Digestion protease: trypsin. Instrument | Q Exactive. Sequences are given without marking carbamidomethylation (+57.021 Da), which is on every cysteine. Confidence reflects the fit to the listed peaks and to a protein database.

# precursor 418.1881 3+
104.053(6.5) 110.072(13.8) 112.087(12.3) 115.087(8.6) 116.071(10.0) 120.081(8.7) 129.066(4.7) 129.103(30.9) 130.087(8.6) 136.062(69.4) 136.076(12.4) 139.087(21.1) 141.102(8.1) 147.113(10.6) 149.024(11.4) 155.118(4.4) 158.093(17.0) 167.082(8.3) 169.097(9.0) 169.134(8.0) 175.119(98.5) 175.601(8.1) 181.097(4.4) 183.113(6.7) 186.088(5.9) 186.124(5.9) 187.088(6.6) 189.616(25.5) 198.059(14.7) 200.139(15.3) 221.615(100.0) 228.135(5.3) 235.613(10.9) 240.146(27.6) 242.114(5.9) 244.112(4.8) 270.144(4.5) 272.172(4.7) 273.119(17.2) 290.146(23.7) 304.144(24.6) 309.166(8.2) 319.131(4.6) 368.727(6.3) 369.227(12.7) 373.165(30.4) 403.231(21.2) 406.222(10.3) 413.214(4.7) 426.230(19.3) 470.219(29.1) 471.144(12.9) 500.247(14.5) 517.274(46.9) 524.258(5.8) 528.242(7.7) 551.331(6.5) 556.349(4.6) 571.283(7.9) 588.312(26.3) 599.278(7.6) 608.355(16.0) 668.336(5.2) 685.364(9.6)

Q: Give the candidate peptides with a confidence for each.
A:
1. M(+15.99)RS(+79.97)PPANIDR, 0.99

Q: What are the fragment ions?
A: imm M 104.053, imm R-NH3 112.087, int(PA-CO) 141.102, y(1)-NH3 158.093, int(PA) 169.097, y(1) 175.119, int(AN) 186.088, b(3)-H3PO4++ 187.088, int(NI-CO) 200.139, int(NI) 228.135, b(4)-H3PO4++ 235.613, b(2)-CH4SO 240.146, y(2)-NH3 273.119, y(2) 290.146, b(2) 304.144, b(3)-H3PO4 373.165, y(3) 403.231, b(4)-H3PO4 470.219, b(3) 471.144, y(4)-NH3 500.247, y(4) 517.274, y(5)-NH3 571.283, y(5) 588.312, y(6)-NH3 668.336, y(6) 685.364

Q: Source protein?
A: Arsenite resistance protein Ars2 (NCU02800, Q7SEL2), residues 98 to 107.

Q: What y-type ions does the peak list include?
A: y1, y2, y3, y4, y5 and y6.

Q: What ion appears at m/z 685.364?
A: The ion at m/z 685.364 is y(6), corresponding to the last 6 residues (PANIDR), charge 1+.